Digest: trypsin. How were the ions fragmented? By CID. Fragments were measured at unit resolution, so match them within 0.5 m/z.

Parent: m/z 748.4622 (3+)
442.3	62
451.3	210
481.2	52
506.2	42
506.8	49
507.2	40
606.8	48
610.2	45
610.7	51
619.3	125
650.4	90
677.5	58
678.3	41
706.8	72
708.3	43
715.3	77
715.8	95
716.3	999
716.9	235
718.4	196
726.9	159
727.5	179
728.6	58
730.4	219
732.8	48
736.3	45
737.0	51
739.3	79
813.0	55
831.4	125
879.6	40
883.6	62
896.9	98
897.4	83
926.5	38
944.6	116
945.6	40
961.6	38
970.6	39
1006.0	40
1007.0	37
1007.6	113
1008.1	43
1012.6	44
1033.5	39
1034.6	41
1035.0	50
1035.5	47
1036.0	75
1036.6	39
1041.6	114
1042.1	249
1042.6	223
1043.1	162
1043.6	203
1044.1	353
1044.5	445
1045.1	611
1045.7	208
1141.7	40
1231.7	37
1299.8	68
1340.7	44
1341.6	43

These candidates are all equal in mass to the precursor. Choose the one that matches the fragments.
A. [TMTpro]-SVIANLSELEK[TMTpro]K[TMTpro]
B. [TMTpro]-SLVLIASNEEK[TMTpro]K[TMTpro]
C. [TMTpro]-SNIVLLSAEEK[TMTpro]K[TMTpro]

(C)
Matching b and y ions: 10 for A, 9 for B and 19 for C.

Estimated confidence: 0.99
Explained peaks: 442.3 -> y2++; 451.3 -> y1; 506.2 -> b2; 619.3 -> b3; 650.4 -> y6++; 706.8 -> y7++; 718.4 -> b4; 813.0 -> y9++; 831.4 -> b5; 883.6 -> y2; 896.9 -> b11++; 944.6 -> b6; 945.6 -> b6 M+1; 1012.6 -> y3; 1141.7 -> y4; 1231.7 -> b9; 1299.8 -> y6